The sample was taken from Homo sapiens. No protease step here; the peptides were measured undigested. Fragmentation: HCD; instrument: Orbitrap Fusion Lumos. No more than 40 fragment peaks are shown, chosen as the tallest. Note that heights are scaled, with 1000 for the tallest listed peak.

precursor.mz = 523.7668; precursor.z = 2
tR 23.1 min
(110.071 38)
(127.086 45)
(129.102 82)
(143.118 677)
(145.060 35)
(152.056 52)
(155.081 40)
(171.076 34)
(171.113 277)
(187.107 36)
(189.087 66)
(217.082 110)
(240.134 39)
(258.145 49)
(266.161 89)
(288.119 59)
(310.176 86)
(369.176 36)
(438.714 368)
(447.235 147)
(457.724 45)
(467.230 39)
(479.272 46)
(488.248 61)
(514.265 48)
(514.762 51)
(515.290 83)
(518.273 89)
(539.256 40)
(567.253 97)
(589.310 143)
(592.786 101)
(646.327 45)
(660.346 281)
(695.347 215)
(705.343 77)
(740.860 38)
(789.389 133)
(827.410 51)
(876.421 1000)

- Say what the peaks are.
  y2 (310.176), y3 (447.235), y4 (518.273), y5 (589.310), y6 (660.346), y7 (789.389), y8 (876.421), y8 2+ (438.714), y9 2+ (488.248), b2 (171.113), b3 (258.145), b3-H2O (240.134), a2 (143.118), precursor-H2O 2+ (514.762), int(VS) (187.107), int(SE-CO) (189.087), int(SE) (217.082), int(HK) (266.161), int(SEA) (288.119), H immonium (110.071)

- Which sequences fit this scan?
  AVSEAAAHKY, 0.99